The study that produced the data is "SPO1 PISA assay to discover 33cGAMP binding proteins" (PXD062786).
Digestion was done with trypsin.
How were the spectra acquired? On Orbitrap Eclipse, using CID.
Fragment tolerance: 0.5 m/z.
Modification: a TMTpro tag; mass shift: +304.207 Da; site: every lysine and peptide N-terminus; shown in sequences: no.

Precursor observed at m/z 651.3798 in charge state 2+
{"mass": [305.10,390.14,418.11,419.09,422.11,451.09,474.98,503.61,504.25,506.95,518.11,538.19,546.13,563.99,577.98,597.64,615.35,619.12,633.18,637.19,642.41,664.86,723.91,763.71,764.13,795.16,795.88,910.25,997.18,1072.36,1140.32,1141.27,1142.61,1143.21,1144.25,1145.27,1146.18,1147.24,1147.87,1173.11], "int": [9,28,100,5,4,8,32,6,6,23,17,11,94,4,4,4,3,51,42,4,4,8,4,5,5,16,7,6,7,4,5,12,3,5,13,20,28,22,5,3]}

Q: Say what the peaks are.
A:
* 451.09 = y1
* 538.19 = y2
* 637.19 = y3
* 795.16 = y5
* 910.25 = y6
* 506.95 = b2
* 577.98 = b3
* 664.86 = b4
* 764.13 = b5
* 619.12 = y3-H2O

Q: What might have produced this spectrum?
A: SDASVSK
Match probability: 98%
Also possible: none

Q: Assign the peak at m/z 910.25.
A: m/z 910.25 is due to y6, that is, the last 6 residues (DASVSK), charge 1+.